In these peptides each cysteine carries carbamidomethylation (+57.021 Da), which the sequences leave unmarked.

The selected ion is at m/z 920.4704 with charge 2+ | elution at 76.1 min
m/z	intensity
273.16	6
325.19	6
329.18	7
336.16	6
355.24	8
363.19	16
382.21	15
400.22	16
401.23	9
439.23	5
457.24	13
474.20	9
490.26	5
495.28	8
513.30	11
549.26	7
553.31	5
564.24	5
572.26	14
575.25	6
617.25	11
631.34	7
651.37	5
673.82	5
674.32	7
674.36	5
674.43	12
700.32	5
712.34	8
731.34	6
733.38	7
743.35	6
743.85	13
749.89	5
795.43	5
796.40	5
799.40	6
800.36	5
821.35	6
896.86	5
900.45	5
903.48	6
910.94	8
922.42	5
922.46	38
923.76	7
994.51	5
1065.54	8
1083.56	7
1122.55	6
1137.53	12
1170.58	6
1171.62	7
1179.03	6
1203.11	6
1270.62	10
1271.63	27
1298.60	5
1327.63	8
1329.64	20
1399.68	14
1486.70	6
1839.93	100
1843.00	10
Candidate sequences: {"GLAISAGPSFNLYWSEK": "90%"}
Formula: C86H126N20O25 | Precursor mass error: +3.2 ppm | Explained intensity: 29% | Bonds covered: 6 of 16 | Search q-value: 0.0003 | Observed mass: 1838.926 Da
Interpreted peaks:
- prec, 1839.93
- y3, 363.19
- b6, 513.30
- y10, 1270.62
- b4, 355.24
- y5, 712.34
- y11, 1327.63
- b6-H2O, 495.28
- y4, 549.26
- y13 2+, 743.35
- y7-NH3, 922.42

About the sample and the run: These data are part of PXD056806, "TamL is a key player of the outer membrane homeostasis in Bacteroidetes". The biological material was derived from Flavobacterium johnsoniae. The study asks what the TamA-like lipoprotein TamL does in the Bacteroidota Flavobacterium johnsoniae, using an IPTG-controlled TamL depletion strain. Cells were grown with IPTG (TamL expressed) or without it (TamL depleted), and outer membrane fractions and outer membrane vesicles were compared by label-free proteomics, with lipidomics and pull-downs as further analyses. The protease used was trypsin. Instrument | timsTOF Pro.